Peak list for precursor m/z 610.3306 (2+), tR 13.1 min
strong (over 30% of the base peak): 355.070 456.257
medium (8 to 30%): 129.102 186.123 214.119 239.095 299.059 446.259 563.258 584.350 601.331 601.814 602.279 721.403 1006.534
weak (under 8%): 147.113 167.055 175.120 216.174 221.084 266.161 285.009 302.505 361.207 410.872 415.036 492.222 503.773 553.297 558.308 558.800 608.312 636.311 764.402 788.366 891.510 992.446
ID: NVDGLHKPSPR, 99%
Modified residues: none
Monoisotopic mass: 1218.6469 Da
Precursor error: -0.2 ppm
Intensity explained: 43%
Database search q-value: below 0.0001
Species: Nasonia vitripennis
Observed mass: 1218.647 Da
Labelled peaks: y4 (456.257), a2 (186.123), y8++ (446.259), y9 (1006.534), precursor-NH3++ (601.814), y6 (721.403), b2 (214.119), y5 (584.350), precursor-H2O++ (601.331), b7 (764.402), y9++ (503.773), y6++ (361.207), internal HK (266.161), a6 (608.312), y8 (891.510), y1 (175.120), b6 (636.311)

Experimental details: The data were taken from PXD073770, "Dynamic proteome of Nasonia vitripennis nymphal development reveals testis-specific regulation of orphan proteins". The sample was obtained from Nasonia vitripennis. Digestion: trypsin. Instrument = Q Exactive HF.